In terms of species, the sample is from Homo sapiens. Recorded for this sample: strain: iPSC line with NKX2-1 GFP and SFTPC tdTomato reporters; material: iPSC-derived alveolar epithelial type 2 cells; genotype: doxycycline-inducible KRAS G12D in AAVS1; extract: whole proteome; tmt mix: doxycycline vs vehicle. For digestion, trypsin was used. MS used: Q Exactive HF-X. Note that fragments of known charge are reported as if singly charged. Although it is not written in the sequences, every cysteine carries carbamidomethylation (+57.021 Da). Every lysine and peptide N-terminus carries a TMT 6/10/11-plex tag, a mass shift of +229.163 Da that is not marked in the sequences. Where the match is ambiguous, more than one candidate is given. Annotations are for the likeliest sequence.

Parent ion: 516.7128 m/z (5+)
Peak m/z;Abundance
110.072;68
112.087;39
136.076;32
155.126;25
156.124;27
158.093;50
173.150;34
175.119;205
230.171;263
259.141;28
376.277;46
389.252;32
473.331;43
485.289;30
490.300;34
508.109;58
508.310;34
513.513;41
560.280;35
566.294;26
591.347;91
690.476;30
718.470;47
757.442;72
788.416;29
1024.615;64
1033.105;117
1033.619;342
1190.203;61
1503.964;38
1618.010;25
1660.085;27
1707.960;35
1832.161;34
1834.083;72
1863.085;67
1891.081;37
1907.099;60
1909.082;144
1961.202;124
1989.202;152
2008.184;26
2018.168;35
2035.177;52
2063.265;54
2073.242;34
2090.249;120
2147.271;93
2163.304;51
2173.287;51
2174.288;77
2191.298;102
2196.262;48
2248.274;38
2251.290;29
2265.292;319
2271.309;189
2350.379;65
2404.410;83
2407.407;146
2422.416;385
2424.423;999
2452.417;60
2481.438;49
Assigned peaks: 175.119 is y1 +R, 389.252 is y3 +LT, 490.300 is y4 +T, 591.347 is y5 +T, 718.470 is b2 +MK, 1989.202 is b9, 2090.249 is b10 +T, 2191.298 is b11 +T, 158.093 is y1-NH3, 259.141 is y2-NH3, 2173.287 is b11-H2O, 2174.288 is b11-NH3, 690.476 is a2, 1961.202 is a9, 2163.304 is a11, 112.087 is imm(R-NH3), 230.171 is intact tag
ID: MKPKKENSETTLTR (strong)
PTMs: only the fixed ones
Chemical formula: C101[13C]16H203N25[15N]4O32S
Calculated mass: 2578.5288 Da
Precursor mass error: -0.5 ppm
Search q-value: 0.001
Residues whose order the peaks leave open: M1-K2, P3-E9, L12-T13